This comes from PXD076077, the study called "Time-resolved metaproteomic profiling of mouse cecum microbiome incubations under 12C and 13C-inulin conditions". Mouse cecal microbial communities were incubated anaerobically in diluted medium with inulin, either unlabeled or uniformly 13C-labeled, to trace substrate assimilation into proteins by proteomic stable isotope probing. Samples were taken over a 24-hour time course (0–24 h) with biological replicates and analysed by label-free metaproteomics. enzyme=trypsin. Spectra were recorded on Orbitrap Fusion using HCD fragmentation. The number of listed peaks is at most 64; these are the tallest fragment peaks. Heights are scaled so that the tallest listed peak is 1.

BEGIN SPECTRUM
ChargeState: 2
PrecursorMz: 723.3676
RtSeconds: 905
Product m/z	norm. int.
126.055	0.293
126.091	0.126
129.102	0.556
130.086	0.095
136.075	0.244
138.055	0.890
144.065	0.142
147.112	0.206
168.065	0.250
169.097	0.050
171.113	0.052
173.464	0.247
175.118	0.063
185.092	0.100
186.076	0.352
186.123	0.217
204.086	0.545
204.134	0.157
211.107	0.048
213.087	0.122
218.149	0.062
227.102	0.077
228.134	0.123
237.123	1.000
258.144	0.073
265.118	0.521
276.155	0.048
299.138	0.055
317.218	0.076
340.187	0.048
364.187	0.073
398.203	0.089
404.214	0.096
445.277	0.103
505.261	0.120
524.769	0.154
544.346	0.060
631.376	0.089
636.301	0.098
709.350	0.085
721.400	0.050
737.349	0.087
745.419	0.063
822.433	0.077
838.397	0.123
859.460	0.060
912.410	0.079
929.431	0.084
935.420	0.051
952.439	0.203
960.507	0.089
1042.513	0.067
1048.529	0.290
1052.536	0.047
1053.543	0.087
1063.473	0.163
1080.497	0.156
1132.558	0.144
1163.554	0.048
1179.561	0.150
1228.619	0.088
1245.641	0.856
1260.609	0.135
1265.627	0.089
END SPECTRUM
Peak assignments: 147.112 is y1 +K, 218.149 is y2 +A, 709.350 is y6, 822.433 is y7 +I, 1048.529 is y9 +PE, 524.769 is y9^2, 1163.554 is y10 +D, 1260.609 is y11 +P, 186.123 is b2 +GK, 398.203 is b4 +PD, 129.102 is y1-H2O, 130.086 is y1-NH3, 169.097 is b2-NH3, 136.075 is imm Y
Top hit: GKPDPEIYQEAAK
Estimated confidence: confident, 99%
Alternative assignments: none found
Calculated monoisotopic mass: 1444.7198 Da | Mass error: +0.6 ppm | Share of listed intensity explained: 21% | Neutral mass: 1444.721 Da | Order not shown by the fragments: G1-K2, P5-E6, Y8-A11